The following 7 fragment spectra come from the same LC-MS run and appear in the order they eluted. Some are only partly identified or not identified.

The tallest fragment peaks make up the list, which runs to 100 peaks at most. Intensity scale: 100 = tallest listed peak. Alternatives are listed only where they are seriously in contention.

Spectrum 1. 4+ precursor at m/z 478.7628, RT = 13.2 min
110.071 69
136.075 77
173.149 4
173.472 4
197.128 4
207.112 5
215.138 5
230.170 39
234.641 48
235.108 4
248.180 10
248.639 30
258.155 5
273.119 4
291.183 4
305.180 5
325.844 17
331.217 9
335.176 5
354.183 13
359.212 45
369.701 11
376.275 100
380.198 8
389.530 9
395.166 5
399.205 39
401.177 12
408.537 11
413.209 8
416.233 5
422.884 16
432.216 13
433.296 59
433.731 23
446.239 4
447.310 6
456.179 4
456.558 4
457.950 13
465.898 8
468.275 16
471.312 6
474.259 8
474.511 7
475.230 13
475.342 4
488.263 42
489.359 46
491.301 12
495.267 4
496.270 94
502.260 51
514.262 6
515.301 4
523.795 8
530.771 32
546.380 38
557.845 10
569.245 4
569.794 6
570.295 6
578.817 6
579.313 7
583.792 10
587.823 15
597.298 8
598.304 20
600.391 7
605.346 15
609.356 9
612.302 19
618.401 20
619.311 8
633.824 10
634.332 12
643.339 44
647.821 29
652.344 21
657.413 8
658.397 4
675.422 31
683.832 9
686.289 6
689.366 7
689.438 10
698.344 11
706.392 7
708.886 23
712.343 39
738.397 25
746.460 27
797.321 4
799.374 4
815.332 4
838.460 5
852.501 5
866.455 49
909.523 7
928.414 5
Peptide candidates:
1. [+229.1629]-EHLEQH[+57.0215]YAELK[+229.1629]	55%
2. [+229.1629]-EHLEQHYAE[+57.0215]LK[+229.1629]	20%
3. other	25%
Too few site-determining ions to place the modification firmly.
Peak labels under the best match: {"110.07": "H immonium", "136.08": "Y immonium", "207.11": "YA-CO internal", "230.17": "cleaved tag", "235.11": "YA internal", "248.64": "b2^2", "305.18": "b3^2", "331.22": "a1", "354.18": "b6^3", "359.21": "b1", "369.70": "b4^2", "376.28": "y1", "408.54": "b7^3", "432.22": "b8^3", "433.73": "b5^2", "468.28": "a2", "474.26": "prec-H2O^4", "474.51": "prec-NH3^4", "475.23": "b9^3", "489.36": "y2", "496.27": "b2", "523.80": "y6^2", "530.77": "b6^2", "578.82": "y7-H2O^2", "579.31": "y7-NH3^2", "587.82": "y7^2", "600.39": "y3-H2O", "609.36": "b3", "612.30": "b7^2", "618.40": "y3", "643.34": "y8-H2O^2", "647.82": "b8^2", "652.34": "y8^2", "689.44": "y4", "708.89": "y9^2", "712.34": "b9^2", "738.40": "b4", "838.46": "a5", "852.50": "y5", "866.46": "b5"}

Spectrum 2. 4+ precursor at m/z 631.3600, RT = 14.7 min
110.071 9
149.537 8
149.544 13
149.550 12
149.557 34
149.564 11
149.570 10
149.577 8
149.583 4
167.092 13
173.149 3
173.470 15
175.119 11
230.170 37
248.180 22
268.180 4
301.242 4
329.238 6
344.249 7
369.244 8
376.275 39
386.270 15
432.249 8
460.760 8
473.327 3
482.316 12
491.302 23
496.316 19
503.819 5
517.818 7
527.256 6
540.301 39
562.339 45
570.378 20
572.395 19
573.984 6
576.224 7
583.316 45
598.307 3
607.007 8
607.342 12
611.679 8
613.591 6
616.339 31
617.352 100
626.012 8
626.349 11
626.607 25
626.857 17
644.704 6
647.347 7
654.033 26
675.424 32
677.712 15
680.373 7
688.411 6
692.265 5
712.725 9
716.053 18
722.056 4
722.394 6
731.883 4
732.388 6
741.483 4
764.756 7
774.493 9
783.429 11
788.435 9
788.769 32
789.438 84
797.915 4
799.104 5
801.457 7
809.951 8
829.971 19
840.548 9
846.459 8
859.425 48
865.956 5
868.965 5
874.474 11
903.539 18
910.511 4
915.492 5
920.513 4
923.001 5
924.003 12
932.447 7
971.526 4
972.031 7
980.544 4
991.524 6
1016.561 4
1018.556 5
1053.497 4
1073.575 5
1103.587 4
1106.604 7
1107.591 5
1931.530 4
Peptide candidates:
1. [+229.1629]-RPPPGEGPEK[+229.1629]DEVLADK[+229.1629] isolated at M+1	99%
Peak labels: {"230.17": "cleaved tag", "376.28": "y1", "386.27": "b1", "432.25": "b6^2", "460.76": "b7^2", "491.30": "y2", "540.30": "b11^3", "562.34": "y3", "583.32": "b12^3", "616.34": "b13^3", "626.61": "prec-H2O^4", "626.86": "prec-NH3^4", "654.03": "b14^3", "675.42": "y4", "677.71": "b15^3", "680.37": "y15^3", "688.41": "y8^2", "712.73": "y16^3", "716.05": "b16^3", "774.49": "y5", "801.46": "y10^2", "809.95": "b11^2", "829.97": "y11^2", "846.46": "b6-NH3", "865.96": "b12-NH3^2", "874.47": "b12^2", "903.54": "y6", "915.49": "b13-NH3^2", "920.51": "b7", "923.00": "y13^2", "924.00": "b13^2", "971.53": "y14^2", "972.03": "b14-NH3^2", "980.54": "b14^2", "1018.56": "y7", "1073.58": "b16^2"}

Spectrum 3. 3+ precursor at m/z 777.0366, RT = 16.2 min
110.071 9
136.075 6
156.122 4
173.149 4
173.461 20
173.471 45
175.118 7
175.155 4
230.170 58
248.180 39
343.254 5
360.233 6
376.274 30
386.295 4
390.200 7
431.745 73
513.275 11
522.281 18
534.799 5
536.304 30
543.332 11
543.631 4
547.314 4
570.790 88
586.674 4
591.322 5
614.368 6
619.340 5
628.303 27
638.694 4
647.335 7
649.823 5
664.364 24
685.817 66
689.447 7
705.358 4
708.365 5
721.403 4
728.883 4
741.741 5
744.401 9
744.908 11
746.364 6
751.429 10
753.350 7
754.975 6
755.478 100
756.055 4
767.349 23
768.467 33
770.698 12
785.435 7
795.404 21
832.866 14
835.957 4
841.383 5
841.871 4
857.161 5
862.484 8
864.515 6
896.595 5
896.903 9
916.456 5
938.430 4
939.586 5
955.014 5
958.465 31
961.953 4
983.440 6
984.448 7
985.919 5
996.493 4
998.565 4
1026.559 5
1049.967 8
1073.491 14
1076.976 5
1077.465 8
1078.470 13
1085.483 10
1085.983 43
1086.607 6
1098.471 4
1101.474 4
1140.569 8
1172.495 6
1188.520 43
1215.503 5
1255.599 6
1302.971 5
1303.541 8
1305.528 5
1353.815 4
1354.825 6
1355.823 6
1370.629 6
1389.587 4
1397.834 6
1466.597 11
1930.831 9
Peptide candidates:
1. [+229.1629]-C[+57.0215]K[+229.1629]DYN[+0.9840]DDYMQC[+57.0215]K[+229.1629] isolated at M+1	90%
Peak labels: {"136.08": "Y immonium", "230.17": "cleaved tag", "376.27": "y1", "390.20": "b1", "431.75": "b3^2", "513.28": "b4^2", "536.30": "y2", "570.79": "b5^2", "628.30": "b6^2", "647.34": "y3-NH3", "664.36": "y3", "685.82": "b7^2", "767.35": "b8^2", "770.70": "prec-H2O^3", "795.40": "y4", "832.87": "b9^2", "862.48": "b3", "896.90": "b10^2", "958.47": "y5", "1073.49": "y6", "1140.57": "b5", "1188.52": "y7", "1255.60": "b6", "1303.54": "y8", "1370.63": "b7", "1466.60": "y9"}

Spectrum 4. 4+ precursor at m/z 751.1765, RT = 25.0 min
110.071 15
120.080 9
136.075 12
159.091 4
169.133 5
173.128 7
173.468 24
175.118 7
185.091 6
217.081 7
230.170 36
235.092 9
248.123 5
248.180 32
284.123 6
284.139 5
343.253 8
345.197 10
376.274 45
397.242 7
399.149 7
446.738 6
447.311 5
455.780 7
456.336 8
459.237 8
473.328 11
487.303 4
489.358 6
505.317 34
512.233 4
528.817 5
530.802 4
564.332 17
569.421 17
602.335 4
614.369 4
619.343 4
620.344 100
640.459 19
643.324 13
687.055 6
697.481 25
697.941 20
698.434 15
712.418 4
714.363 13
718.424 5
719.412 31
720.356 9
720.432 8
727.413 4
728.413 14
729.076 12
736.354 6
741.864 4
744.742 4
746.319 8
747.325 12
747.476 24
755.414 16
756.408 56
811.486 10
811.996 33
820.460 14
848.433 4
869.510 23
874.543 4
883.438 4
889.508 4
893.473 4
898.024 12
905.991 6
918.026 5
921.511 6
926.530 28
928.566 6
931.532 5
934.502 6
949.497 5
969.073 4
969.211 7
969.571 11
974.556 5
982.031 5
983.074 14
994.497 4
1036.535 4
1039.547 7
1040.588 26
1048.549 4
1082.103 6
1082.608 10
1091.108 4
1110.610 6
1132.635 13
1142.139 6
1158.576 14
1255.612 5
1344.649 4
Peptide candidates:
1. [+229.1629]-ILIAGPNEK[+229.1629]VEN[+0.9840]GGLDTTVDEK[+229.1629] isolated at M+1	90%
Peak labels: {"217.08": "DT internal", "230.17": "cleaved tag", "343.25": "b1", "376.27": "y1", "456.34": "b2", "487.30": "y2-H2O", "505.32": "y2", "569.42": "b3", "602.34": "y3-H2O", "620.34": "y3", "640.46": "b4", "697.48": "b5", "697.94": "b9^2", "719.41": "y4", "747.48": "b10^2", "812.00": "b11^2", "820.46": "y5", "869.51": "b12^2", "889.51": "b13-NH3^2", "898.02": "b13^2", "918.03": "b14-NH3^2", "921.51": "y6", "926.53": "b14^2", "974.56": "b15-NH3^2", "983.07": "b15^2", "1036.54": "y7", "1040.59": "b16^2", "1082.10": "b17-H2O^2", "1082.61": "b17-H2O^2+i", "1091.11": "b17^2", "1132.64": "b18-H2O^2"}

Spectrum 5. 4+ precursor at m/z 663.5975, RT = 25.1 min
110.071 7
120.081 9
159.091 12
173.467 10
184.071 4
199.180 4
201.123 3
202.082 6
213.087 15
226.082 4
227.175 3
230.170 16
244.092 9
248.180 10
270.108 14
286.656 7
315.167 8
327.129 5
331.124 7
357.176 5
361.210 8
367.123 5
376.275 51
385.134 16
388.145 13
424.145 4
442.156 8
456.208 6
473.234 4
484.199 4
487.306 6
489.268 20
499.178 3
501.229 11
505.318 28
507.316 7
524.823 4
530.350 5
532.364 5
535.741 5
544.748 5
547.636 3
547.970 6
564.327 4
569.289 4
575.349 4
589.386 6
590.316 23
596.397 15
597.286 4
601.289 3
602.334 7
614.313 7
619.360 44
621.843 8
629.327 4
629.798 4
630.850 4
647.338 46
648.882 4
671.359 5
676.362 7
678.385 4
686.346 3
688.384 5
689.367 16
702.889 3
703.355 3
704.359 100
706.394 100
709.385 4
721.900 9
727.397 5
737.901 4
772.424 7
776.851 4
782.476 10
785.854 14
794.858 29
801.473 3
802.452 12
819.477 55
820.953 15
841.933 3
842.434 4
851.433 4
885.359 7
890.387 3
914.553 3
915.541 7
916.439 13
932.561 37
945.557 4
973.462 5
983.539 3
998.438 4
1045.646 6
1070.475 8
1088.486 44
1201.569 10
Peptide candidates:
1. [+229.1629]-MQTGGP[+15.9949]DGDLGSNEILLSNEK[+229.1629] isolated at M+2	90%
Peak labels: {"184.07": "SN-H2O internal", "199.18": "IL-CO internal", "201.12": "LS internal", "202.08": "SN internal", "226.08": "NE-H2O internal", "227.18": "IL internal", "230.17": "cleaved tag", "244.09": "NE internal", "315.17": "LSN internal", "331.12": "SNE internal", "357.18": "NEI internal", "361.21": "b1", "376.28": "y1", "388.15": "GSNE internal", "487.31": "y2-H2O", "489.27": "b2", "505.32": "y2", "590.32": "b3", "602.33": "y3-NH3", "619.36": "y3", "629.33": "b4-H2O", "647.34": "b4", "676.36": "a5", "686.35": "b5-H2O", "688.38": "y10^2", "689.37": "y4-NH3", "704.36": "b5", "706.39": "y4", "801.47": "y5-H2O", "802.45": "y5-NH3", "819.48": "y5", "914.55": "y6-H2O", "915.54": "y6-NH3", "932.56": "y6", "1045.65": "y7"}

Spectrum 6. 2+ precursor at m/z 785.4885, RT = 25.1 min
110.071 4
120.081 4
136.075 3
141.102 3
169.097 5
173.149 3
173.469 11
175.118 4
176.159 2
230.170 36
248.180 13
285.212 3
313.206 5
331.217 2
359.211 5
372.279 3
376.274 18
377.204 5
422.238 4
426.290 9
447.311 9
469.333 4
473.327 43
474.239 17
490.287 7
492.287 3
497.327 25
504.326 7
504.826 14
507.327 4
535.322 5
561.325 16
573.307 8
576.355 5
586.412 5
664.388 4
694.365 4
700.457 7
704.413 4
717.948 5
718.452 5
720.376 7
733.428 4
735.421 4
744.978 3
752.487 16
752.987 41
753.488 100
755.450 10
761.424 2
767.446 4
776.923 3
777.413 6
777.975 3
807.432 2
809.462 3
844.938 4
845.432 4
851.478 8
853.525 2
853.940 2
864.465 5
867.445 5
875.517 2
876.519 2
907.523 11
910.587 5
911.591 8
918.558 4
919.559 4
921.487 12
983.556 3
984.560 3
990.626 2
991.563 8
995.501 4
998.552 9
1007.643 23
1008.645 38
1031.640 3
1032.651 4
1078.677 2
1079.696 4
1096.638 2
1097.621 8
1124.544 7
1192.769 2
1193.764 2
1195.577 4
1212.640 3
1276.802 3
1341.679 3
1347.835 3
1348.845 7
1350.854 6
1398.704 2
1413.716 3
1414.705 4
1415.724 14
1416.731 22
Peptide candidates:
1. [+229.1629]-M[+15.9949]LAPPINLPK[+229.1629] isolated at M+2	99%
Peak labels: {"230.17": "cleaved tag", "376.27": "y1", "377.20": "b1", "426.29": "b2-CH4SO", "473.33": "y2", "490.29": "b2", "497.33": "b3-CH4SO", "504.33": "y7^2", "504.83": "y7^2+i", "561.33": "b3", "586.41": "y3", "700.46": "y4", "752.49": "prec-CH4SO^2", "752.99": "prec-CH4SO^2+i", "753.49": "prec-CH4SO^2+2i", "910.59": "y6", "911.59": "y6+i", "918.56": "b7-CH4SO", "919.56": "b7-CH4SO+i", "990.63": "y7-NH3", "1007.64": "y7", "1008.65": "y7+i", "1031.64": "b8-CH4SO", "1032.65": "b8-CH4SO+i", "1078.68": "y8"}

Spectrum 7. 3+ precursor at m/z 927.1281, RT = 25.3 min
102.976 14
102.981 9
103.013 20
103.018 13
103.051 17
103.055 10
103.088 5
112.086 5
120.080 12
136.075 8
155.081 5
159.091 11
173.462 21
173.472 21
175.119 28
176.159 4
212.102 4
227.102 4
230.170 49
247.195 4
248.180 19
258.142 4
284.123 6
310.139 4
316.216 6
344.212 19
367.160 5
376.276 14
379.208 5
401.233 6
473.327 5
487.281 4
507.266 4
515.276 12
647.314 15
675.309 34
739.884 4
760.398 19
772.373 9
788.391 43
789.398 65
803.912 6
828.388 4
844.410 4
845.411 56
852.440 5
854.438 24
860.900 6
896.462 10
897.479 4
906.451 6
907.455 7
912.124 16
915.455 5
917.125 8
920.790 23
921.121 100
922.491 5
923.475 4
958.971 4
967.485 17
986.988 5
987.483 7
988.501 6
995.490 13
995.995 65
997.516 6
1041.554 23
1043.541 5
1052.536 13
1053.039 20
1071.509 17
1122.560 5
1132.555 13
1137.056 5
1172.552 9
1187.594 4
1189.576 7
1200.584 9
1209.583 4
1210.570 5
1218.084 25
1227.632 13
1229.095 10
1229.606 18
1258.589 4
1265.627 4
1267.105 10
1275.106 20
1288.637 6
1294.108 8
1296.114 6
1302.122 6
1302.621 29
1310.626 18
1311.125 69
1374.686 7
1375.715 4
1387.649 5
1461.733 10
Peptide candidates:
1. [+229.1629]-NGNC[+57.0215]IGPETQSFWLRPNAQGFR isolated at M+1	99%
Peak labels: {"112.09": "R-NH3 immonium", "120.08": "F immonium", "155.08": "GP internal", "159.09": "W immonium", "175.12": "y1", "212.10": "PN internal", "227.10": "PE internal", "230.17": "cleaved tag", "284.12": "GPE internal", "316.22": "a1", "344.21": "b1", "379.21": "y3", "401.23": "b2", "487.28": "a3", "507.27": "y4", "515.28": "b3", "647.31": "a4", "675.31": "b4", "739.88": "y12^2", "760.40": "a5", "772.37": "y7-NH3", "788.39": "b5", "789.40": "y7", "803.91": "y13^2", "828.39": "b6-NH3", "845.41": "b6", "854.44": "y14^2", "920.79": "prec-H2O^3", "921.12": "prec-NH3^3", "958.97": "y16-NH3^2", "967.49": "y16^2", "987.48": "y17-NH3^2", "995.49": "b15^2", "996.00": "y17^2", "1041.55": "y9-NH3", "1043.54": "y18-H2O^2", "1052.54": "y18^2", "1053.04": "y18^2+i", "1071.51": "b8", "1132.56": "y19^2", "1172.55": "b9", "1189.58": "y20^2", "1200.58": "b19^2", "1218.08": "y21^2", "1227.63": "y10-NH3", "1229.10": "b20^2", "1229.61": "b20^2+i", "1294.11": "b21-NH3^2", "1302.62": "b21^2", "1387.65": "b11", "1461.73": "y12-NH3"}

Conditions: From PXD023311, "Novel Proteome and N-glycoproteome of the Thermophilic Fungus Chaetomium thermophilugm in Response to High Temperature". Organism of origin: Thermochaetoides thermophila. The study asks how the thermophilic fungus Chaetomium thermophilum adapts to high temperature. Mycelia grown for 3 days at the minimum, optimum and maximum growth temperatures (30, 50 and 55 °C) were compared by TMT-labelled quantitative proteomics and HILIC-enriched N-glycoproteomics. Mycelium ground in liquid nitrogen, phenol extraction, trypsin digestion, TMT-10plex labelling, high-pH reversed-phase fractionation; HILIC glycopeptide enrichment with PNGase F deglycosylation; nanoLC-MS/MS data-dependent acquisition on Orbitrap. The sample: strain: CGMCC 3.17990; material: mycelium; medium: CCM medium; time: 3 days growth; temperature: 30, 50 and 55 °C mixed in one TMT set; fraction: 8. Digested with trypsin. Acquisition details: instrument Q Exactive Plus, fragmentation HCD.